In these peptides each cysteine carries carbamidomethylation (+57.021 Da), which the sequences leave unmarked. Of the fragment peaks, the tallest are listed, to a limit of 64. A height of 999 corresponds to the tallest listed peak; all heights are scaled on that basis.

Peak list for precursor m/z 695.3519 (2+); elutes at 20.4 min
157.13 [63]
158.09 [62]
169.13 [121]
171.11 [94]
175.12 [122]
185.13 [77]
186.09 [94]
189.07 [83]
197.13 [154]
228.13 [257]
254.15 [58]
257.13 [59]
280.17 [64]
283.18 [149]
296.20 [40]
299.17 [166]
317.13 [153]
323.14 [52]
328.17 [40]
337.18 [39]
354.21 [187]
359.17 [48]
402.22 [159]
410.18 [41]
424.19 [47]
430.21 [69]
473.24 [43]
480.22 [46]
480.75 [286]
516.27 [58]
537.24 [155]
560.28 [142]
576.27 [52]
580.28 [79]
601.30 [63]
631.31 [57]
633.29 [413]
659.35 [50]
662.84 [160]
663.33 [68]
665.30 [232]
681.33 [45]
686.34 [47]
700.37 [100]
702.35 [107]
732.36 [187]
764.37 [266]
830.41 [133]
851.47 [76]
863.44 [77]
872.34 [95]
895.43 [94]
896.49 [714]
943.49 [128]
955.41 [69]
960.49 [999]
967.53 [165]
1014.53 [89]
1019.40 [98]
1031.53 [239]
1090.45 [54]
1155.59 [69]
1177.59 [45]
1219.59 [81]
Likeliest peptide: GIGMAPVVQGGM(ox)TR, probability 99%
Modifications: oxidation on M12 | Chemical formula: C57H100N18O18S2 | Theoretical neutral mass: 1388.6904 Da | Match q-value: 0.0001 | Protein match: Protein PLANT CADMIUM RESISTANCE 2 (LOC107811547, A0A1S4BT66) | Residues: 167-180 | Residues whose order the peaks leave open: G1-I2, G10-T13
Ions assigned:
157.13 [63] "unassigned"
158.09 [62] "y(1)-NH3"
169.13 [121] "unassigned"
171.11 [94] "b(2)"
175.12 [122] "y(1)"
185.13 [77] "unassigned"
186.09 [94] "unassigned"
189.07 [83] "unassigned"
197.13 [154] "unassigned"
228.13 [257] "b(3)"
254.15 [58] "unassigned"
257.13 [59] "unassigned"
280.17 [64] "unassigned"
283.18 [149] "unassigned"
296.20 [40] "internal PVV"
299.17 [166] "unassigned"
317.13 [153] "unassigned"
323.14 [52] "unassigned"
328.17 [40] "unassigned"
337.18 [39] "unassigned"
354.21 [187] "unassigned"
359.17 [48] "b(4)"
402.22 [159] "a(5)"
410.18 [41] "unassigned"
424.19 [47] "unassigned"
430.21 [69] "b(5)"
473.24 [43] "y(5)-CH4SO"
480.22 [46] "unassigned"
480.75 [286] "y(9)(2+)"
516.27 [58] "y(10)(2+)"
537.24 [155] "y(5)"
560.28 [142] "unassigned"
576.27 [52] "unassigned"
580.28 [79] "unassigned"
601.30 [63] "y(6)-CH4SO"
631.31 [57] "unassigned"
633.29 [413] "unassigned"
659.35 [50] "unassigned"
662.84 [160] "unassigned"
663.33 [68] "unassigned"
665.30 [232] "y(6)"
681.33 [45] "unassigned"
686.34 [47] "prec-H2O(2+)"
700.37 [100] "y(7)-CH4SO"
702.35 [107] "unassigned"
732.36 [187] "unassigned"
764.37 [266] "y(7)"
830.41 [133] "unassigned"
851.47 [76] "unassigned"
863.44 [77] "y(8)"
872.34 [95] "unassigned"
895.43 [94] "unassigned"
896.49 [714] "y(9)-CH4SO"
943.49 [128] "unassigned"
955.41 [69] "unassigned"
960.49 [999] "y(9)"
967.53 [165] "y(10)-CH4SO"
1014.53 [89] "unassigned"
1019.40 [98] "unassigned"
1031.53 [239] "y(10)"
1090.45 [54] "unassigned"
1155.59 [69] "y(12)-CH4SO"
1177.59 [45] "unassigned"
1219.59 [81] "y(12)"

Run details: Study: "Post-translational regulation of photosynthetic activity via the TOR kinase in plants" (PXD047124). Species of origin: Nicotiana benthamiana. Recorded for this sample: material: leaf; treatment: biotin labelling; extract: streptavidin enrichment of biotinylated proteins. The peptides result from digestion with trypsin. Instrument: Q Exactive, HCD.